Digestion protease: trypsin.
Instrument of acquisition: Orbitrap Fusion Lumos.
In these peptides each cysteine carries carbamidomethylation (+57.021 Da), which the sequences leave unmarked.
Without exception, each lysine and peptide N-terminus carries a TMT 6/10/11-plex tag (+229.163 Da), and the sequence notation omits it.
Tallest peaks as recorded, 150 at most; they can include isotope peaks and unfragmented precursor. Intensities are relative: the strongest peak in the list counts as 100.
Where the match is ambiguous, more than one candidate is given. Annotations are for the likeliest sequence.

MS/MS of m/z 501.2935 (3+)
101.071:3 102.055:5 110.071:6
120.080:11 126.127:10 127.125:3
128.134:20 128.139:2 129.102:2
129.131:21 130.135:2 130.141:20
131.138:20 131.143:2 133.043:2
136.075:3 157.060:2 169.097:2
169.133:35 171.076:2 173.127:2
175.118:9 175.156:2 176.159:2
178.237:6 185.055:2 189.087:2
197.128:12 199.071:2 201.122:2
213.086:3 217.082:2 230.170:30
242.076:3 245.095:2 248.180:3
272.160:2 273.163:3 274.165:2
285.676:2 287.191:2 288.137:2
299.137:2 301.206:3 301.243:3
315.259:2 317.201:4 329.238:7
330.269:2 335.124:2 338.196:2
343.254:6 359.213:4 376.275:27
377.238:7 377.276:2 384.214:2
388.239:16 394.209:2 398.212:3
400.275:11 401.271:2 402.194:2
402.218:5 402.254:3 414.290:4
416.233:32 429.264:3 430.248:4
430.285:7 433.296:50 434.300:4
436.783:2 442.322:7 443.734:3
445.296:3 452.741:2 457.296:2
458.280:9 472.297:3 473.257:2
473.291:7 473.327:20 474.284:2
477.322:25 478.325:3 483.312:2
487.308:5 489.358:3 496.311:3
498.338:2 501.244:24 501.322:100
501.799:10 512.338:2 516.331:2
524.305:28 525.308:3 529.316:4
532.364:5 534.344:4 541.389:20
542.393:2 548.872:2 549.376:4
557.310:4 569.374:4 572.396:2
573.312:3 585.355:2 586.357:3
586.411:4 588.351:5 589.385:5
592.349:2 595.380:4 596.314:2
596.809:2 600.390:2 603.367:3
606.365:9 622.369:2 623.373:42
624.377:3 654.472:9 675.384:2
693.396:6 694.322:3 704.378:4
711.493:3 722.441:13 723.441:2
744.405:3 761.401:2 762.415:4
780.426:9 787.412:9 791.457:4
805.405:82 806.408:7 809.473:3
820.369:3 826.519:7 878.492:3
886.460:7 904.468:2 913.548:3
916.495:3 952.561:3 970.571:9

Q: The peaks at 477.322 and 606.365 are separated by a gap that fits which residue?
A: Here the gap is 129.043, a match for glutamate (E) with its residue mass of 129.043.

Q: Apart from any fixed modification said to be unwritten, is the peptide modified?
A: No modifications to list.

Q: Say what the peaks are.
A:
immonium E 102.055
immonium F 120.080
reporter 126.127
reporter 127.125
reporter 128.134
reporter 128.139
reporter 129.131
reporter 130.135
reporter 130.141
reporter 131.138
reporter 131.143
cleaved tag 230.170
y4-18^2 338.196
y1 376.275
b1 377.238
y1+i 377.276
y2 477.322
y2+i 478.325
a2 496.311
b2 524.305
b2+i 525.308
y3-18 588.351
a3 595.380
y3 606.365
b3 623.373
b3+i 624.377
y4-18 675.384
y4 693.396
b4 722.441
b4+i 723.441
y5-18 762.415
y5 780.426
b5-18 791.457
b5 809.473
b6-18 878.492

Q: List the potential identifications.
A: FFVVSSETK, probability 0.99